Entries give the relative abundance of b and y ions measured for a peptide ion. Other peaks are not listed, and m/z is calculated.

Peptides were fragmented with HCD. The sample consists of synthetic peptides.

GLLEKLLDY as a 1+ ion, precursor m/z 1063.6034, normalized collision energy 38
171.113 48 b2
182.081 4 y1
284.197 100 b3
297.108 8 y2
413.239 32 b4
541.334 15 b5
651.371 9 y5
654.419 66 b6
767.503 8 b7
882.529 2 b8

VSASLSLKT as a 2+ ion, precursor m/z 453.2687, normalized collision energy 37
120.066 39 y1
187.108 66 b2
248.160 100 y2
258.145 5 b3
361.245 26 y3
448.277 51 y4
561.361 21 y5
648.393 34 y6
658.377 4 b7
719.430 43 y7
806.462 82 y8

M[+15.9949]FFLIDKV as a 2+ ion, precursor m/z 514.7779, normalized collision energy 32
118.086 46 y1
246.181 60 y2
295.111 65 b2
361.208 64 y3
367.726 3 y6^2+
442.180 100 b3
474.292 55 y4
555.264 23 b4
587.376 51 y5
668.348 4 b5
734.445 75 y6
783.375 3 b6
881.513 18 y7

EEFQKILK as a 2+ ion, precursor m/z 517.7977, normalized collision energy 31
147.113 97 y1
259.092 41 b2
260.197 70 y2
373.281 25 y3
388.755 57 y6^2+
453.276 12 y7^2+
501.376 53 y4
629.434 40 y5
775.398 28 b6
776.503 100 y6
888.483 19 b7
905.545 20 y7

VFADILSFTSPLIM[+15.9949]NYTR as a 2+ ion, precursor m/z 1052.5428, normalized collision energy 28
175.119 8 y1
247.144 11 b2
433.208 42 b4
439.230 7 y3
546.292 66 b5
553.273 8 y4
659.376 36 b6
700.308 23 y5
746.408 18 b7
813.392 9 y6
893.477 10 b8
1023.529 90 y8
1110.561 67 y9
1211.609 100 y10
1358.677 73 y11
1445.709 84 y12
1558.793 28 y13

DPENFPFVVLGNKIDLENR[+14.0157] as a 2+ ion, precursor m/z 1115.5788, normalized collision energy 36
189.135 20 y1
213.087 27 b2
303.178 36 y2
342.130 41 b3
432.220 6 y3
456.173 83 b4
545.304 88 y4
593.333 5 y10^2+
603.241 62 b5
642.867 5 y11^2+
660.331 25 y5
692.401 7 y12^2+
773.415 21 y6
814.462 37 y14^2+
847.362 5 b7
887.996 7 y15^2+
901.510 7 y7
945.018 4 y16^2+
946.430 5 b8
1015.553 18 y8
1072.575 82 y9
1185.659 90 y10
1284.727 72 y11
1383.795 25 y12
1530.864 18 y13
1627.917 100 y14